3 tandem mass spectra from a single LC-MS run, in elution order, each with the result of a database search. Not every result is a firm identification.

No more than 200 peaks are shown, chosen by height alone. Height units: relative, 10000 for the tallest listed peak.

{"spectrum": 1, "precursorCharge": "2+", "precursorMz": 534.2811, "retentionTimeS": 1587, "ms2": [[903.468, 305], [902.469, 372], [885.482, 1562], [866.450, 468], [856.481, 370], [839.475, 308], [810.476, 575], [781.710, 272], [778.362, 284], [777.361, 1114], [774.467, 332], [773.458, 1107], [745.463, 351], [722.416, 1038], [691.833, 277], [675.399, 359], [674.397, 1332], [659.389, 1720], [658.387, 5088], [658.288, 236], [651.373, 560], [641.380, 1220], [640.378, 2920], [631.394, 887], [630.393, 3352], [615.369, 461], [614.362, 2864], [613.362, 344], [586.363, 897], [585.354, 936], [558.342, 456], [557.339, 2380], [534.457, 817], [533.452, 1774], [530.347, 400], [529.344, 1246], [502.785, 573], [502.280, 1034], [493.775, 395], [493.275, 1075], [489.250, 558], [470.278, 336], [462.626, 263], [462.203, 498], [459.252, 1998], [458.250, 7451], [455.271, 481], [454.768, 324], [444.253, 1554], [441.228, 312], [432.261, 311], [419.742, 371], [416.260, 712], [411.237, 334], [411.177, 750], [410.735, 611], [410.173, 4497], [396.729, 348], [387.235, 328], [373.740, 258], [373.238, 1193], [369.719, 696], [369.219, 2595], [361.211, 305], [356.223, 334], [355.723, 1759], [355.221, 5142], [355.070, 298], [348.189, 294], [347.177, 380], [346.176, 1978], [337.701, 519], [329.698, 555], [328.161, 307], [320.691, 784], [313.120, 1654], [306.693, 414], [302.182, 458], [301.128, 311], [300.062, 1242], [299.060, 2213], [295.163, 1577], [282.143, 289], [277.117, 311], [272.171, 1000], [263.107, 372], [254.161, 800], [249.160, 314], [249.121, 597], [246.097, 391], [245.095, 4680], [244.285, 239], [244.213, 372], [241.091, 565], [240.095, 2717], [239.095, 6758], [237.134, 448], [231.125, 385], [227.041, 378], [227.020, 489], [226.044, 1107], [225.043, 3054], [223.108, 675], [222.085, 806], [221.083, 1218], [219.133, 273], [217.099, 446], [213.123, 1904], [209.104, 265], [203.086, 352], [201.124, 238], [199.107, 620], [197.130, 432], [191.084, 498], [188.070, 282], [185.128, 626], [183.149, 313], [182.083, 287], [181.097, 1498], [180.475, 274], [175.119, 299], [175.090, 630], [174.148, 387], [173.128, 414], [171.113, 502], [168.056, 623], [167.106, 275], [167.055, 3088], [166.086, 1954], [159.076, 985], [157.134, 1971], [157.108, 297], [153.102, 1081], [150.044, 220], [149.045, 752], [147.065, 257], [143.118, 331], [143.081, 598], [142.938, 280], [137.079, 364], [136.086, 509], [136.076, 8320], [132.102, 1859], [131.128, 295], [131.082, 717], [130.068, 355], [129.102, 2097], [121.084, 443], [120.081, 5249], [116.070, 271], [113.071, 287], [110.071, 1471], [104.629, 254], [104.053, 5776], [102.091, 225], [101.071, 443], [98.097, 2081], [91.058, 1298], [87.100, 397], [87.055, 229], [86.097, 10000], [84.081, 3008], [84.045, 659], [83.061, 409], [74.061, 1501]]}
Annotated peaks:
- y1 +F, 166.09
- y2 +M(+15.99), 313.12
- y3 +P, 410.17
- b4, 444.25
- b5 +L, 557.34
- b6 +T, 658.39
- b6++, 329.70
- b8 +PM(+15.99), 902.47
- y2-CH4SO, 249.12
- y3-CH4SO, 346.18
- b3-NH3, 328.16
- b6-H2O, 640.38
- b6-H2O++, 320.69
- b7-H2O++, 369.22
- a4, 416.26
- a5, 529.34
- a6, 630.39
- prec-CH4SO++, 502.28
- imm. T, 74.06
- imm. L/I, 86.10
- imm. M, 104.05
- imm. F, 120.08
- imm. L/I iso1, 87.10
- imm. F iso1, 121.08
- y3-CH4SO iso1, 347.18
- b7-H2O++ iso1, 369.72
- y3 iso1, 411.18
- prec-CH4SO++ iso1, 502.79
- a5 iso1, 530.35
- b5 iso1, 558.34
- a6 iso1, 631.39
- b6-H2O iso1, 641.38
- b6 iso1, 659.39
- b8 iso1, 903.47
Top hit: RSTVLTPM(+15.99)F
Match confidence: 0.80
Alternative assignments: nothing close

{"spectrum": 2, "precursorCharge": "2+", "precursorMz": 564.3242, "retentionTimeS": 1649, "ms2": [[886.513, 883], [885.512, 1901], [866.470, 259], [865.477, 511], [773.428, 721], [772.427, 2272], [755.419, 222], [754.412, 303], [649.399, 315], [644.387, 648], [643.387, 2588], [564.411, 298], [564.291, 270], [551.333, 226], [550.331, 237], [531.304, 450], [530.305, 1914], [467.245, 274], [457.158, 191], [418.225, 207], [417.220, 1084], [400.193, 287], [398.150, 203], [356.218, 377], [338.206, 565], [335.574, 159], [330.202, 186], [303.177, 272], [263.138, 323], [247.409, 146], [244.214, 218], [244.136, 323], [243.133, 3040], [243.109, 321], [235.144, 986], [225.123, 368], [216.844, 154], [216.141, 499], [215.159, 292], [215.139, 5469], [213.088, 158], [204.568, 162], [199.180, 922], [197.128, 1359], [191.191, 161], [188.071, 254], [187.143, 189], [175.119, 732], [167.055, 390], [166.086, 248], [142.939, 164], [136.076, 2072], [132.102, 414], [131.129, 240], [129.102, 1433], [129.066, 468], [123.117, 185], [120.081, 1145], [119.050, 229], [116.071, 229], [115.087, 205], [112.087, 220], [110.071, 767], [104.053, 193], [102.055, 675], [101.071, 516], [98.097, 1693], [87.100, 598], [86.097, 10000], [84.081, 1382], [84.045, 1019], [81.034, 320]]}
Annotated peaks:
- y1 +R, 175.12
- y2 +Q, 303.18
- y3 +N, 417.22
- y4 +L, 530.31
- y5 +L, 643.39
- y6 +E, 772.43
- y7 +L, 885.51
- b2 +EI, 243.13
- b3 +L, 356.22
- y3-NH3, 400.19
- y6-H2O, 754.41
- b2-H2O, 225.12
- b3-H2O, 338.21
- b4-H2O, 467.25
- a1, 102.06
- a2, 215.14
- int. NQ, 243.11
- imm. E-H2O, 84.05
- imm. L/I, 86.10
- imm. Q, 101.07
- imm. R-NH3, 112.09
- imm. L/I iso1, 87.10
- a2 iso1, 216.14
- b2 iso1, 244.14
- y3 iso1, 418.23
- y4 iso1, 531.30
- y5 iso1, 644.39
- y6-H2O iso1, 755.42
- y6 iso1, 773.43
- y7 iso1, 886.51
Top hit: EILELLNQR
Match confidence: 0.99
Alternative assignments: nothing close
Precursor mass error: -0.7 ppm; Explained intensity: 66%

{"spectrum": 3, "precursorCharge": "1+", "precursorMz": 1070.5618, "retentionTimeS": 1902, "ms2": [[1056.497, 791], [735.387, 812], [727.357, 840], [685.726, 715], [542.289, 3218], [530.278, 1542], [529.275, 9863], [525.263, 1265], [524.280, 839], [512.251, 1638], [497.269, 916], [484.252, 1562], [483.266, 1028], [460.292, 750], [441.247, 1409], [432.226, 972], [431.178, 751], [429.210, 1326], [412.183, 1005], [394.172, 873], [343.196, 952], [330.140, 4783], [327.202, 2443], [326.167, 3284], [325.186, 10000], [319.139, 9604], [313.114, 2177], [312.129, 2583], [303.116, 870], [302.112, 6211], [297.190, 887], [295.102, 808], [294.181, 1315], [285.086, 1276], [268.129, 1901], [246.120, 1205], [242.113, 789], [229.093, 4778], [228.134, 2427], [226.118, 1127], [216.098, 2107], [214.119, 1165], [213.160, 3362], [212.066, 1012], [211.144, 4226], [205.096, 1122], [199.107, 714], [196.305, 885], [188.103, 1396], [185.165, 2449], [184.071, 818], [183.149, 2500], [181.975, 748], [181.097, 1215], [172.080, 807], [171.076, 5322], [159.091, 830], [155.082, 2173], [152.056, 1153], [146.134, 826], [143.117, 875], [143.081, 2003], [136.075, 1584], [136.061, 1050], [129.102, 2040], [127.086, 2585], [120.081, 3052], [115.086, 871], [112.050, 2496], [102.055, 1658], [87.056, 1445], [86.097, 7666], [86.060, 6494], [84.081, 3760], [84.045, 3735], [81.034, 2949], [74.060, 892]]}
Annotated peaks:
- y1 +W, 205.10
- y2 +N, 319.14
- y3 +L, 432.23
- y4 +P, 529.28
- b2 +LV, 213.16
- b3 +N, 327.20
- b4 +N, 441.25
- b5 +T, 542.29
- y4-NH3, 512.25
- b5-H2O, 524.28
- b5-NH3, 525.26
- b7-NH3, 735.39
- a2, 185.17
- int. NNT-H2O, 312.13
- int. PLN, 325.19
- int. NNT, 330.14
- int. VNNT, 429.21
- imm. T, 74.06
- imm. L/I, 86.10
- imm. N, 87.06
- imm. W, 159.09
- y4 iso1, 530.28
Top hit: LVNNTPLNW
Match confidence: 0.99
Alternative assignments: nothing close
Precursor mass error: -1.0 ppm; Explained intensity: 41%

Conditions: The sample comes from Homo sapiens. The sample: material: kidney tumour tissue; clinical group: renal cell carcinoma; extract: HLA class I immunopeptides (W6/32 immunoprecipitation); fraction: 5. No protease was used to prepare these peptides. Mass spectrometer: Q Exactive HF.